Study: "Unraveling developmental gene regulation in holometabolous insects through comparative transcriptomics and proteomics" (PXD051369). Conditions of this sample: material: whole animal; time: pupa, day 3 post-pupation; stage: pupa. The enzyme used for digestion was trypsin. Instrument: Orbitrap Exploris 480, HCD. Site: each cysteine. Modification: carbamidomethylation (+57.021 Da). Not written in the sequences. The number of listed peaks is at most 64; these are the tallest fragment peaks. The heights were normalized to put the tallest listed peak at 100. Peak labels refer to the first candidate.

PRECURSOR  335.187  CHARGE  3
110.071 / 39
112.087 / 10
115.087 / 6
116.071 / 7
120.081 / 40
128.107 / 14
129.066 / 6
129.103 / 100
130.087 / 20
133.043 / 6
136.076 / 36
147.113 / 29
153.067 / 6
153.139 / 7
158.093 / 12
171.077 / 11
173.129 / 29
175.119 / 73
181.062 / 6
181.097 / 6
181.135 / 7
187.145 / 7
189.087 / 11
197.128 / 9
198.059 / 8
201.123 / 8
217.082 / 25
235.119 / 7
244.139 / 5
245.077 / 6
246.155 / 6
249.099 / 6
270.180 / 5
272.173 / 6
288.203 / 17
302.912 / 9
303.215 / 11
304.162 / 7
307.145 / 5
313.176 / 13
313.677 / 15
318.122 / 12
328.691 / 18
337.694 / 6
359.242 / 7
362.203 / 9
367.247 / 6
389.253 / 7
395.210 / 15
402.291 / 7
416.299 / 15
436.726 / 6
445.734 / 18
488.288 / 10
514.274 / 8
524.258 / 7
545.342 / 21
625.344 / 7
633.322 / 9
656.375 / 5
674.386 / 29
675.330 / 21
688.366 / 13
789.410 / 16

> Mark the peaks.
- y1 +R, 175.119
- y2 +K, 303.215
- y3 +I, 416.299
- y4 +E, 545.342
- y5 +E, 674.386
- y5^2+, 337.694
- y6 +D, 789.410
- y6^2+, 395.210
- y7^2+ +T, 445.734
- y1-17, 158.093
- y5-18, 656.375
- y5-18^2+, 328.691
- y7-18^2+, 436.726
- b2-18, 197.128
- a2, 187.145
- imm. R-17, 112.087

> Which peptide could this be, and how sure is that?
LTDEEIKR [99%]

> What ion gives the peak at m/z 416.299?
For m/z 416.299, the assignment is y3: the last 3 residues (IKR), charge 1+.

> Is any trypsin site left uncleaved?
Yes, 1; the enzyme did not cut after K7.